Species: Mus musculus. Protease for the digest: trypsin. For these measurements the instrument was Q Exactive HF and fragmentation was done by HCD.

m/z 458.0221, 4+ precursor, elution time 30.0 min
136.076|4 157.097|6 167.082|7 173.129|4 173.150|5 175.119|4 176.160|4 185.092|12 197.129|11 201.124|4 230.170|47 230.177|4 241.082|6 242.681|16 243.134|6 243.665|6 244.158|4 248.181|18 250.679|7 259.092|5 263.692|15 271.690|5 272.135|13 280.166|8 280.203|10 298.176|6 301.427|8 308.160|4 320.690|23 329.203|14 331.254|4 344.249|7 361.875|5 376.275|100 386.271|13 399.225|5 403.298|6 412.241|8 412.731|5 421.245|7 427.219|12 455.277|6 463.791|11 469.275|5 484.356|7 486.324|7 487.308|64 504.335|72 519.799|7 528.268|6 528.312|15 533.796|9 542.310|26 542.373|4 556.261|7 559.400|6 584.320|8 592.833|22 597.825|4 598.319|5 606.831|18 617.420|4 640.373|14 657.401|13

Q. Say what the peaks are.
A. 376.275 = y1, 504.335 = y2, 617.420 = y3, 386.271 = b1, 542.373 = b2, 271.690 = b2(2+), 657.401 = b3, 329.203 = b3(2+), 421.245 = b5(2+), 542.310 = b7(2+), 361.875 = b7(3+), 606.831 = b8(2+), 486.324 = y2-18, 487.308 = y2-17, 244.158 = y2-17(2+), 640.373 = b3-17, 320.690 = b3-17(2+), 412.241 = b5-18(2+), 412.731 = b5-17(2+), 469.275 = b6-17(2+), 533.796 = b7-17(2+), 597.825 = b8-18(2+), 598.319 = b8-17(2+), 157.097 = int(PS-28), 167.082 = int(PS-18), 173.129 = int(SL-28), 185.092 = int(PS), 201.124 = int(SL), 241.082 = int(EE-18), 243.134 = int(LE), 259.092 = int(EE), 272.135 = int(RD), 280.166 = int(PSL-18), 298.176 = int(PSL), 427.219 = int(PSLE), 556.261 = int(PSLEE), 230.170 = cleaved tag

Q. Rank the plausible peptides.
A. [+229.1629]-RRDPSLEEIQK[+229.1629] (confident, 99%)

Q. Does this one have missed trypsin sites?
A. The chain stayed uncut after R1 and R2, which makes 2.

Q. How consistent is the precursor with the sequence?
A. The theoretical m/z is 458.0216, which gives an error of +1.1 ppm.

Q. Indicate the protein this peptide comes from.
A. Stathmin-4 (Stmn4, P63042), residues 86 to 96.